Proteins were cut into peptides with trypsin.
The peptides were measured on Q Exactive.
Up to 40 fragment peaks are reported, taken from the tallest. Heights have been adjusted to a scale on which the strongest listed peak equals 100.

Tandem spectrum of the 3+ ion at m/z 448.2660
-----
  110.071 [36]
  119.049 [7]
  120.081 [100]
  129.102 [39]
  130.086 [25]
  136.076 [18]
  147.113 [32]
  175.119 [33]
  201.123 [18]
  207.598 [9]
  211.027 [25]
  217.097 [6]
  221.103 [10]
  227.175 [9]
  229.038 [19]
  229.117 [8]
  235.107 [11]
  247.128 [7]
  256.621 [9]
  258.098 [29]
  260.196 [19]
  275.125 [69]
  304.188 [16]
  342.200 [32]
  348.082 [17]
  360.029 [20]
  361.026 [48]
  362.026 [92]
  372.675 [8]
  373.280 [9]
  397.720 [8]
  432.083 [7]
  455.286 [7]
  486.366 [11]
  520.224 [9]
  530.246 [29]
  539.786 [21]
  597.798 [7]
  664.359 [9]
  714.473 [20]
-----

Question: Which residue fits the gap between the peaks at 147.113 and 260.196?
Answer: The observed gap, 113.083, agrees with the residue mass of leucine or isoleucine (L/I), 113.084.

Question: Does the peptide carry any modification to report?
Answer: None to report.

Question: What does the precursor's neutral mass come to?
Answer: 1341.776 Da, found by subtracting 1.00728 from the m/z and multiplying the difference by 3.

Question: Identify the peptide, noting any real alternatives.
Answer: HHPSAVDLLLIK [99%]

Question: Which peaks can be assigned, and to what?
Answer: {"imm. H": 110.071, "y1-H2O": 129.102, "y1-NH3": 130.086, "y1": 147.113, "b4-H2O 2+": 221.103, "a2": 247.128, "b5-H2O 2+": 256.621, "y2": 260.196, "b2": 275.125, "int(DLL)": 342.200, "b7 2+": 372.675, "y3": 373.280, "int(DLLL)": 455.286, "y4": 486.366, "b5": 530.246, "y6": 714.473}

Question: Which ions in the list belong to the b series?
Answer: b2, b5 and b7.

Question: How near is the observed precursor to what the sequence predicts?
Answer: Theoretical m/z = 448.2662, thus error = -0.5 ppm.

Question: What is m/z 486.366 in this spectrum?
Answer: m/z 486.366 is due to y4, that is, the last 4 residues (LLIK), charge 1+.